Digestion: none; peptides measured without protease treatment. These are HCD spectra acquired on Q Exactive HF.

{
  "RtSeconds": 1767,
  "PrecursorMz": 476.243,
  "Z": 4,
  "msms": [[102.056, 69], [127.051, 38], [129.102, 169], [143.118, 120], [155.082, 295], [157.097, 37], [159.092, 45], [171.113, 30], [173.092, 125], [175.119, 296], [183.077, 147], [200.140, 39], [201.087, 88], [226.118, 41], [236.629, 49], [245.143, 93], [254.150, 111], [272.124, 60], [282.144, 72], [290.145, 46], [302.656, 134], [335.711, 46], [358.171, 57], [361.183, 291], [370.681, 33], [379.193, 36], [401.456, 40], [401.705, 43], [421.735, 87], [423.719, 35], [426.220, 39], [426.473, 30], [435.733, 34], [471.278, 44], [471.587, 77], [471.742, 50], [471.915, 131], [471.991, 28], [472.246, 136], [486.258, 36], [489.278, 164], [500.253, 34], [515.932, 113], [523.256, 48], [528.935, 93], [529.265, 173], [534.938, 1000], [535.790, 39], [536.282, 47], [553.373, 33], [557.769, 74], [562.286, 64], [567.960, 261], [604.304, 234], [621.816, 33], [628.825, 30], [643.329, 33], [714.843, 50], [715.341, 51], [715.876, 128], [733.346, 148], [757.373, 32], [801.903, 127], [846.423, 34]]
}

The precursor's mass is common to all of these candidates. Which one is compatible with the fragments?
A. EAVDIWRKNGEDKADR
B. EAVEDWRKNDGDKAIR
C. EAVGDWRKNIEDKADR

Candidate C.

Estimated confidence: 0.99
Matched peaks: 175.119 -> y1; 290.145 -> y2; 361.183 -> y3; 489.278 -> y4; 245.143 -> y4^2; 604.304 -> y5; 302.656 -> y5^2; 733.346 -> y6; 423.719 -> y7^2; 715.876 -> y11^2; 515.932 -> y12^3; 801.903 -> y13^2; 534.938 -> y13^3; 401.456 -> y13^4; 567.960 -> y14^3; 426.220 -> y14^4; 201.087 -> b2; 471.742 -> b8^2; 472.246 -> y4-NH3; 236.629 -> y4-NH3^2; 715.341 -> y6-H2O; 358.171 -> y6-H2O^2; 183.077 -> b2-H2O; 282.144 -> b3-H2O; 102.056 -> a1; 173.092 -> a2; 129.102 -> internal VG-CO; 143.118 -> internal AV-CO; 157.097 -> internal VG; 171.113 -> internal AV; 200.140 -> internal KA; 272.124 -> internal VGD; 486.258 -> internal IEDK; 159.092 -> immonium W; 401.705 -> y13^4 iso1; 426.473 -> y14^4 iso1